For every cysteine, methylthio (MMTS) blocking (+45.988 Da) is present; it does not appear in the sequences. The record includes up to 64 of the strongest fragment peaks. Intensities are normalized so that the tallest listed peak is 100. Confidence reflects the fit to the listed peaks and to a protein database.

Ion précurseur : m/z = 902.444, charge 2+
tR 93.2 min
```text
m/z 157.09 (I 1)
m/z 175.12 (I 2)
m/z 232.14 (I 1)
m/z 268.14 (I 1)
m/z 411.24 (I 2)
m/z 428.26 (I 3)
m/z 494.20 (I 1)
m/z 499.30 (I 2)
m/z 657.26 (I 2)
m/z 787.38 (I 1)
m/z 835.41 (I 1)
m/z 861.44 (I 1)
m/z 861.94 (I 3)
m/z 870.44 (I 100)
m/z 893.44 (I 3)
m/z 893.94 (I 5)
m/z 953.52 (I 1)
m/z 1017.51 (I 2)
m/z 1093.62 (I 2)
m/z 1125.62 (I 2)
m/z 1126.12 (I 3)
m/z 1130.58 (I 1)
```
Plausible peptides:
  (-17.03)-QRENYLGNSLM(+15.99)APVGR 90%
Calculated monoisotopic mass: 1802.8734 Da
Intensity explained: 89%
Bond coverage: 6 of 15
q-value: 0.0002
From protein: Multiple myeloma tumor-associated protein 2 (MMTAG2, Q9BU76)
Order not fixed by the main ion series: Q1-R2, E3-Y5, G7-M11, P13-V14, G15-R16
Ion assignments: 870.44 -> precursor-64(2+) | 893.94 -> precursor-17(2+) | 893.44 -> precursor-18(2+) | 428.26 -> y4 | 657.26 -> b5-17 | 499.30 -> y5 | 1017.51 -> y10 | 411.24 -> y4-17 | 268.14 -> b2 | 787.38 -> b6 | 953.52 -> y10-64 | 1130.58 -> y11 | 494.20 -> b4-17 | 232.14 -> y2

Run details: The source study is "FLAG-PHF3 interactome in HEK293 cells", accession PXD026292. The sample was taken from Homo sapiens. The study identifies PHF3 as a reader of the phosphorylated RNA polymerase II C-terminal domain and a regulator of transcription and mRNA stability. This dataset maps the PHF3 interactome: FLAG-tagged PHF3 was transiently expressed in HEK293T cells and immunoprecipitated with anti-FLAG beads, with empty-vector immunoprecipitations as controls, across several independent experiments. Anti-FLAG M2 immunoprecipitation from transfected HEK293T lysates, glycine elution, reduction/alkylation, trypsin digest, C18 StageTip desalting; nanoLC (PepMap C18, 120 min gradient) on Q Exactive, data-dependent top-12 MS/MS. Recorded for this sample: strain: HEK293T; material: cells (anti-FLAG immunoprecipitate); time: 48 h after transfection. Enzymatic digestion was performed using trypsin. Setup: Q Exactive, HCD.